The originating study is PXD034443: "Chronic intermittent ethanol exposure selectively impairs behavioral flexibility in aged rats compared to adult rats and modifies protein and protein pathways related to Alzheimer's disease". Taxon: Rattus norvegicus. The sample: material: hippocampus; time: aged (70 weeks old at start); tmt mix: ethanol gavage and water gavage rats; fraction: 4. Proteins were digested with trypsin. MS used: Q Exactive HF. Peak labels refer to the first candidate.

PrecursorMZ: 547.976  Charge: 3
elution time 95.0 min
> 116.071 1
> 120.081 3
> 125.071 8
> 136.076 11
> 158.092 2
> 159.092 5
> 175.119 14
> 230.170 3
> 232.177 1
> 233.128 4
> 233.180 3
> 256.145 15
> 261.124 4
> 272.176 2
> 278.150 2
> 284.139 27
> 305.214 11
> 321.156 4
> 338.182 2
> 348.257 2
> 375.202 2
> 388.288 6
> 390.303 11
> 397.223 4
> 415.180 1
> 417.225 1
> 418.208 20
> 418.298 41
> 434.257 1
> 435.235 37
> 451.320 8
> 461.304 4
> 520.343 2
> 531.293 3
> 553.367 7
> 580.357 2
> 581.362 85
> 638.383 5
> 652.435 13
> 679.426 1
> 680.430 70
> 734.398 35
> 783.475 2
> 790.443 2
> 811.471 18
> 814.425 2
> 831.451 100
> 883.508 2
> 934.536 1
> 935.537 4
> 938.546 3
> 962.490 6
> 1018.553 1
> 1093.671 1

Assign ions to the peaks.
y_1 +R at 175.12 | y_2 +Y at 338.18 | y_3 +P at 435.24 | y_5 +WI at 734.40 | y_6 +P at 831.45 | y_7 +M at 962.49 | b_1 +[+304.2071]-I at 418.30 | b_2 +Y at 581.36 | b_3 +V at 680.43 | b_4 +M at 811.47 | y_1-17 at 158.09 | y_2-17 at 321.16 | y_3-18 at 417.23 | y_3-17 at 418.21 | y_6-17 at 814.43 | a_1 at 390.30 | a_2 at 553.37 | a_3 at 652.44 | a_4 at 783.48 | internal PY-28 at 233.13 | internal PW-28 at 256.15 | internal PY at 261.12 | internal PW at 284.14 | internal PWI at 397.22 | internal MPW at 415.18 | immonium Y at 136.08 | immonium W at 159.09 | intact tag at 305.21

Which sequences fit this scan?
[+304.2071]-IYVMPWIPYR
Reliability: confident

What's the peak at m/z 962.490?
The annotation at m/z 962.490 is y_7, which stands for the last 7 residues (MPWIPYR), charge 1+.

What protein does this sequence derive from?
Adhesion G protein-coupled receptor L1 (Adgrl1, O88917), residues 174 to 183.

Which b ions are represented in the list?
b1, b2, b3 and b4.

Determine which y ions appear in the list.
y1, y2, y3, y5, y6 and y7.